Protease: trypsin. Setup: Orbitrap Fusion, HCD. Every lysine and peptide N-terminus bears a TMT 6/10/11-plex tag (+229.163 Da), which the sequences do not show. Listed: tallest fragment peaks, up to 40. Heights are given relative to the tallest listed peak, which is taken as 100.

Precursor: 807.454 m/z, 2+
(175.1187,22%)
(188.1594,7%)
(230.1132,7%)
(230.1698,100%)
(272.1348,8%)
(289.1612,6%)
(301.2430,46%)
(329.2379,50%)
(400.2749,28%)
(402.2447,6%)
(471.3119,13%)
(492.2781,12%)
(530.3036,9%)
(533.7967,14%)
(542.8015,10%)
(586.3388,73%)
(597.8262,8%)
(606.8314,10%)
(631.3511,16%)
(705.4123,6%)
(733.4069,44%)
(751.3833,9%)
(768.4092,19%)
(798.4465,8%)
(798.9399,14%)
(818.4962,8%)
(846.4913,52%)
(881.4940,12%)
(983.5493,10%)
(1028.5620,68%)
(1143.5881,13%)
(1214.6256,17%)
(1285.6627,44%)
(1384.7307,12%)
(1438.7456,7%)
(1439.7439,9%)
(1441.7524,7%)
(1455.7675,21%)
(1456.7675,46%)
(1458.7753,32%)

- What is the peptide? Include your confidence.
  VAADFLHTQLNR, probability 99%

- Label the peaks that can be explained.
  230.17 -> tag ion, 586.34 -> b4, 1028.56 -> y8, 846.49 -> b6, 329.24 -> b1, 301.24 -> a1, 1285.66 -> y11, 733.41 -> b5, 400.27 -> b2, 175.12 -> y1, 768.41 -> y6, 1214.63 -> y10, 631.35 -> y5, 533.80 -> b8-H2O++, 798.94 -> parent-NH3++, 471.31 -> b3, 1143.59 -> y9, 881.49 -> y7, 492.28 -> b7++, 542.80 -> b8++, 983.55 -> b7, 606.83 -> b9++, 751.38 -> y6-NH3, 530.30 -> y4, 272.13 -> y2-NH3, 597.83 -> b9-H2O++, 798.45 -> parent-H2O++, 818.50 -> a6, 230.11 -> int TQ, 705.41 -> a5, 402.24 -> y3, 289.16 -> y2

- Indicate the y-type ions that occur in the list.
  y1, y2, y3, y4, y5, y6, y7, y8, y9, y10 and y11.

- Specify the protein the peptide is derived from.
  Aspartate aminotransferase, cytoplasmic (Got1, Q8IHB4), residues 144 to 155.